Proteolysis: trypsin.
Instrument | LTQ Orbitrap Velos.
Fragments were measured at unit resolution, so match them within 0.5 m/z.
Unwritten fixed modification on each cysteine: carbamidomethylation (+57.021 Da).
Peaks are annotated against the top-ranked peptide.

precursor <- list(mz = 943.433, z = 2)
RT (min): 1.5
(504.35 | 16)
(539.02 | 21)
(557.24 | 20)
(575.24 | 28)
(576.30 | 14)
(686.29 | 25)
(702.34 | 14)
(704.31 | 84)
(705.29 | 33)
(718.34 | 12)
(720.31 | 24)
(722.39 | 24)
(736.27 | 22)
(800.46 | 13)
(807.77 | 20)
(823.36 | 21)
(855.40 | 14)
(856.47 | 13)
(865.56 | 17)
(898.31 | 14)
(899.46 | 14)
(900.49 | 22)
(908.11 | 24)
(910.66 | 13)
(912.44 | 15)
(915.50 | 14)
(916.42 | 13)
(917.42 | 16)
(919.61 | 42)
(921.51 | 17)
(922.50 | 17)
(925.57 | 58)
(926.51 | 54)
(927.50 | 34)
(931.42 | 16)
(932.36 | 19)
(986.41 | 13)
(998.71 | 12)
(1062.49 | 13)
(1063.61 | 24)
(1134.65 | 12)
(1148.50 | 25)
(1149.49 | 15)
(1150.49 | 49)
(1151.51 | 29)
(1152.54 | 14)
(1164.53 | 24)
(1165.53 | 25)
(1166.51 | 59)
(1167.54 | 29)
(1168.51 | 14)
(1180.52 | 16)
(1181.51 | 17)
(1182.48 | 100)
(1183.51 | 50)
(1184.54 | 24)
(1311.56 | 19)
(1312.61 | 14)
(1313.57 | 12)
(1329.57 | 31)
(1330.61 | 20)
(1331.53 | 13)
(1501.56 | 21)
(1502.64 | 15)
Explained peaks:
504.35 y4
575.24 y5 +A
722.39 y6 +F
823.36 y7 +T
986.41 y8 +M(diox)
1182.48 y10 +PV
1329.57 y11 +F
1501.56 y13 +GD
865.56 y15 2+ +DL
557.24 b6
704.31 b7 +F
900.49 b9 +PV
1063.61 b10 +M(diox)
1164.53 b11 +T
1311.56 b12 +F
1165.53 y10-NH3
686.29 b7-H2O
705.29 b7 M+1
1183.51 y10 M+1
1330.61 y11 M+1
1502.64 y13 M+1
Candidate: GVDLGDFPVM(diox)TFAEAER
Conf.: 0.90
PTMs: dioxidation on M10
Molecular formula: C82H124N20O29S
Neutral mass: 1884.851 Da
Order not shown by the fragments: G1-V2, D3-L4, G5-D6, P8-V9, E14-R17